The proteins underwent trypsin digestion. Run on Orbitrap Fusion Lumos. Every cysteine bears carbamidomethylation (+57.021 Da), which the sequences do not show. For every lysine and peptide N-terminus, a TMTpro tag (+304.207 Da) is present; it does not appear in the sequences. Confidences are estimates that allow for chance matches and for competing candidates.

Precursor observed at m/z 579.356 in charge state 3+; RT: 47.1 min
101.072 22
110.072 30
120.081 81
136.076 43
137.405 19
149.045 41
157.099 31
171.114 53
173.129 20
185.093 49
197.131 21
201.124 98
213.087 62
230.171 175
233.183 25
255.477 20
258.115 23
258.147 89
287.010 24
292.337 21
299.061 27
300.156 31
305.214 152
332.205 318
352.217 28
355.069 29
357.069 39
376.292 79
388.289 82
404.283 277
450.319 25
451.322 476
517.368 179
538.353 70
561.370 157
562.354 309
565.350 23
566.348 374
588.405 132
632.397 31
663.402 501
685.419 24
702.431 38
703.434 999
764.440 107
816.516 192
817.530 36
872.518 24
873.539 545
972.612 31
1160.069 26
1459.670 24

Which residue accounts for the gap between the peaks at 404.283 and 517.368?
Spacing 113.085 -> leucine or isoleucine (L/I), residue mass 113.084.

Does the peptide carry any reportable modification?
The answer is no.

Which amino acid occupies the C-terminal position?
K, lysine.

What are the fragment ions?
y1 +K 451.322, y2 +D 566.348, y3 +P 663.402, y3^2+ 332.205, b1 +V 404.283, b2 +L 517.368, b3 +A 588.405, b4 +D 703.434, b5 +L 816.516, b6 +G 873.539, b7 +V 972.612, b4-H2O 685.419, a1 376.292, internal-GV 157.099, internal-LG 171.114, internal-VT-CO 173.129, internal-PD-CO 185.093, internal-VT 201.124, internal-PD 213.087, internal-GVT 258.147, internal-LAD 300.156, cleaved tag 305.214

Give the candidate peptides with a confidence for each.
VLADLGVTPDK (confidence 0.99)

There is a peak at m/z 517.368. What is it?
What appears at m/z 517.368 is b2, namely the first 2 residues (VL), charge 1+.

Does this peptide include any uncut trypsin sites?
No missed cleavages.

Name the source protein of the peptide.
Protein kinase C epsilon type (Prkce, P16054), residues 302 to 312.